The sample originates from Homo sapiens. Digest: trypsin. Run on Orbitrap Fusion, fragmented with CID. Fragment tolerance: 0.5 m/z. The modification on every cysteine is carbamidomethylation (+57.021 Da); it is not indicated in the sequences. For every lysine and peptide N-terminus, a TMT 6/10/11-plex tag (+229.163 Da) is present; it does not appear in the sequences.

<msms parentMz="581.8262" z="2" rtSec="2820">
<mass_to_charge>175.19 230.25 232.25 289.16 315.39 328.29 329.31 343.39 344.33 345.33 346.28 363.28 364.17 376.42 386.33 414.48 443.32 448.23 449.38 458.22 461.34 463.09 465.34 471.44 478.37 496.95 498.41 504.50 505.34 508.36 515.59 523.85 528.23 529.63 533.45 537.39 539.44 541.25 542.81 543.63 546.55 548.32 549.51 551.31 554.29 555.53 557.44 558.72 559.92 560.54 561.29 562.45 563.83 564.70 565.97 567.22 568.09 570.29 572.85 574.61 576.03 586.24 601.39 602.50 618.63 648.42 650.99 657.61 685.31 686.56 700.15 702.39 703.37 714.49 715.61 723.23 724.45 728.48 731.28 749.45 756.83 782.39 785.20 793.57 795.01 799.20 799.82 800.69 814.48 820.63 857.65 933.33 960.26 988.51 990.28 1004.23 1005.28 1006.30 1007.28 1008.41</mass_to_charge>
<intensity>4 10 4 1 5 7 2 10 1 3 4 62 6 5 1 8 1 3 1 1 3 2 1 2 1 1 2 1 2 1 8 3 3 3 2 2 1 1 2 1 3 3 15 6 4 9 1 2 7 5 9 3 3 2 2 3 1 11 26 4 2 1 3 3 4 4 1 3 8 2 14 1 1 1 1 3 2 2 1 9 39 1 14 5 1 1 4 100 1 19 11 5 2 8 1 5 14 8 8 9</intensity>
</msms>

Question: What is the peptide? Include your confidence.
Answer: LATGLDGMR
Reliability: 99%

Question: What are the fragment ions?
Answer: {"175.19": "y1", "315.39": "a1", "343.39": "b1", "345.33": "y3-H2O", "346.28": "y3-NH3", "363.28": "y3", "364.17": "y3 isotope", "414.48": "b2", "461.34": "y4-NH3", "515.59": "b3", "572.85": "precursor-H2O++", "648.42": "y6", "657.61": "a5", "749.45": "y7", "800.69": "b6", "820.63": "y8", "857.65": "b7", "988.51": "b8"}

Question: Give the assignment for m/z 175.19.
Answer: The m/z 175.19 peak is y1, meaning the last residue (R), charge 1+.